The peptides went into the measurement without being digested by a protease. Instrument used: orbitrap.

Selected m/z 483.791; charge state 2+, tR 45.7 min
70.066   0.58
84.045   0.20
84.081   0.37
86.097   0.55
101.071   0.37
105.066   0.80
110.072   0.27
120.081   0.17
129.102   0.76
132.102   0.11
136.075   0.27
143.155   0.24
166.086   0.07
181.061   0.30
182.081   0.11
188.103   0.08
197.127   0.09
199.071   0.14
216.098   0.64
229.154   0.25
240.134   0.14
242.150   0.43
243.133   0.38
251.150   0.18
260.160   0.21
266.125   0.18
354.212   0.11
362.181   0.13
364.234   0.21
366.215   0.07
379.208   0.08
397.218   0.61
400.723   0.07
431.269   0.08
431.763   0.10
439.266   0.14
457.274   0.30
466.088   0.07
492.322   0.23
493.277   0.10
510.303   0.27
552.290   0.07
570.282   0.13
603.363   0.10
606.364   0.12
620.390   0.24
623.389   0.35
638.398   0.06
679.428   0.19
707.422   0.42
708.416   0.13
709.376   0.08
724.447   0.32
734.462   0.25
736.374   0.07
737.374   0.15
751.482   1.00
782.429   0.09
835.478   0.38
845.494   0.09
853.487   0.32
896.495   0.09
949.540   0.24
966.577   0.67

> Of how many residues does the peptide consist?
It contains 8 residues.

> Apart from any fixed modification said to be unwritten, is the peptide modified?
Nope.

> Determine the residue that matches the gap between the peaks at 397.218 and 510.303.
With a residue mass of 113.084, leucine or isoleucine (L/I) matches the gap of 113.085.

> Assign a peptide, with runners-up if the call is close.
1) SQKLLHQL | almost certain, 99%

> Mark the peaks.
84.045 imm Q-NH3, 84.081 imm K-NH3, 86.097 imm L/I, 101.071 imm Q, 110.072 imm H, 132.102 y1, 188.103 a2, 199.071 b2-NH3, 216.098 b2, 242.150 y2-H2O, 243.133 y2-NH3, 251.150 int. LH, 260.160 y2, 266.125 int. HQ, 354.212 b6²⁺, 364.234 int. LLH, 379.208 y3-H2O, 397.218 y3, 431.763 y7-NH3²⁺, 439.266 b4-H2O, 457.274 b4, 493.277 y4-NH3, 510.303 y4, 606.364 y5-NH3, 623.389 y5, 679.428 a6, 707.422 b6, 734.462 y6-NH3, 751.482 y6, 835.478 b7, 966.577 p

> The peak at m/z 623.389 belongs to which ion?
mz=623.389; ion=y5; description=the last 5 residues (LLHQL), charge 1+

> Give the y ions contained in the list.
y1, y2, y3, y4, y5 and y6.